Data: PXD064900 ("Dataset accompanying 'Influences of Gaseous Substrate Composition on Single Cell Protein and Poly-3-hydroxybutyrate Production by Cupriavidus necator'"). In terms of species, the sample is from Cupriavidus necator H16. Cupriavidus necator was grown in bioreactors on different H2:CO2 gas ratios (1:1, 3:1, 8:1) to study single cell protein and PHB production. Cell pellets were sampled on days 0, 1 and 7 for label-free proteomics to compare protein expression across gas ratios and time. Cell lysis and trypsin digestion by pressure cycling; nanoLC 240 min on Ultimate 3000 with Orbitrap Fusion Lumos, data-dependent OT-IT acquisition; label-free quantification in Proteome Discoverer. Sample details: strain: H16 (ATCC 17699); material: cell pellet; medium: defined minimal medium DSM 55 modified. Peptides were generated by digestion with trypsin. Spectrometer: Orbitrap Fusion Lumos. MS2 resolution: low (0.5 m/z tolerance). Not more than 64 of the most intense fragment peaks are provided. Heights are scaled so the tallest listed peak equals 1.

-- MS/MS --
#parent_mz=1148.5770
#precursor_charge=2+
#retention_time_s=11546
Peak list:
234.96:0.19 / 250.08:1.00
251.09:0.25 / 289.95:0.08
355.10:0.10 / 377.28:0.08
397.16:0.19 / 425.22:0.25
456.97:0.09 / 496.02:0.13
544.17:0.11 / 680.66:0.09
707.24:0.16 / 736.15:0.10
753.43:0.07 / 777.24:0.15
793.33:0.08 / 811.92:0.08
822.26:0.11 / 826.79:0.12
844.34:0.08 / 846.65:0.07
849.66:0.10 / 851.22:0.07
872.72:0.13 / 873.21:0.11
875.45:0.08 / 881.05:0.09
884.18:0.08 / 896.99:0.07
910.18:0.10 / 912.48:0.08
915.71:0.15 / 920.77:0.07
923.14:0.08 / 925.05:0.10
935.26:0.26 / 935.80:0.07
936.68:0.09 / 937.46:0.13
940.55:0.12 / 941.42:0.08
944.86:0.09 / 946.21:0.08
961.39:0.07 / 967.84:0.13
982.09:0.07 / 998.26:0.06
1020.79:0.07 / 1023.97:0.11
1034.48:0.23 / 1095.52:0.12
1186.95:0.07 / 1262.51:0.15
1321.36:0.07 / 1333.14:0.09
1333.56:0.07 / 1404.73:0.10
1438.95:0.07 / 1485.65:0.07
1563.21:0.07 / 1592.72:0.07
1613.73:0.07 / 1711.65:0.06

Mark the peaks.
{"b4": 425.22, "b5": 496.02, "y5": 544.17, "y6": 707.24, "b8": 777.24, "y7": 822.26, "y8 or a10": 935.26, "y18 2+": 936.68, "b10-NH3": 946.21, "y9": 1034.48, "y11": 1262.51, "y13": 1404.73}

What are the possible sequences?
1) [Gln->pyro-Glu]-QTPDAPALDAADLVLDYAGLQR - very high

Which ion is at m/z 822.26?
The signal at m/z 822.26 is annotated y7: the last 7 residues (DYAGLQR), charge 1+.

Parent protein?
Non-ribosomal peptide synthetase (E6A55_27700, A0AAE5ZKQ8), residues 472 to 493; number of other genes with the same peptide: 1.

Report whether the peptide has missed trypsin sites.
No site was missed.

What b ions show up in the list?
b4, b5 and b8.